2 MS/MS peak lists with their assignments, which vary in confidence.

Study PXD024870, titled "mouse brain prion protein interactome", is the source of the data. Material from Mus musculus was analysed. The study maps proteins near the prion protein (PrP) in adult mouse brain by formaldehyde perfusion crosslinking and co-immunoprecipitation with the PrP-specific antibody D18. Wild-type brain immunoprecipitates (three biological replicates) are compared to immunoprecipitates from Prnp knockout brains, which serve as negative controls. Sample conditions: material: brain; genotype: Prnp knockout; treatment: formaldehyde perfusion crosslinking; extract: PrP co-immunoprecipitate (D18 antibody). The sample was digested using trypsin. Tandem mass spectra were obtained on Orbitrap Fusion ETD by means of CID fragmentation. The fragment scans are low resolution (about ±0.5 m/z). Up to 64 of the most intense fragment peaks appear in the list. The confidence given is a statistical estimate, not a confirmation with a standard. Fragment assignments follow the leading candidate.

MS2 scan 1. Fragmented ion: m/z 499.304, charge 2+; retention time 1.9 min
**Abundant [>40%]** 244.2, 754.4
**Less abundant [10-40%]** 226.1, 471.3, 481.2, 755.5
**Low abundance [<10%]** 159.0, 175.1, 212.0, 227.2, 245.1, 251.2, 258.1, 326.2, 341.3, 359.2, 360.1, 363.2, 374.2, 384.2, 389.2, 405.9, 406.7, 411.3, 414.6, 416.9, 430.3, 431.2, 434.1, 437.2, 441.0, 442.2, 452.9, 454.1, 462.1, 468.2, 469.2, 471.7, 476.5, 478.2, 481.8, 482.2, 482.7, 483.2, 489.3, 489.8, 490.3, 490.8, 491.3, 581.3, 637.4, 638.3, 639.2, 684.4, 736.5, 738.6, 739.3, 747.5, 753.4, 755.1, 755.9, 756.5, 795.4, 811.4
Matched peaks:
- y2-18, 226.1
- y2, 244.2
- b4, 359.2
- parent-18^2, 490.3
- b8-18, 736.5
- y7, 738.6
- b8, 754.4
Best candidate: TGTVGKLPPK (55%); alternatively TGTVGKPLPK (20%); alternatively something unlisted (25%)

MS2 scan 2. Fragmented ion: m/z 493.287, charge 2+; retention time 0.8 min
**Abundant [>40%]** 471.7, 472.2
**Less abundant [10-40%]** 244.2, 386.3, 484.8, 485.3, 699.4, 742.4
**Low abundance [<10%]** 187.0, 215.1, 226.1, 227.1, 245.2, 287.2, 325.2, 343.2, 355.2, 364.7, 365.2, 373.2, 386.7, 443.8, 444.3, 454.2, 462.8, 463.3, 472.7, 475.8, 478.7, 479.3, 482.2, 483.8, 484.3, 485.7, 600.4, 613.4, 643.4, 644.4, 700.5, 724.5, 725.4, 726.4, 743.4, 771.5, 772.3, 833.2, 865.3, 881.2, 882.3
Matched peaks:
- y2-18, 226.1
- y2, 244.2
- y3, 343.2
- y6^2, 364.7
- b3, 386.3
- y4, 472.2
- parent-18^2, 484.3
- b5, 643.4
- b5 isotope, 644.4
- b6-17, 725.4
- b6-17 isotope, 726.4
- b6, 742.4
- b6 isotope, 743.4
Best candidate: QEKKEVPK (99%)
Theoretical neutral mass: 984.5604 Da
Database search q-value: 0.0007
Protein: Proteasome activator complex subunit 2 (Psme2, P97372)
Species: Mus musculus
Order taken from the database: Q1-E2, P7-K8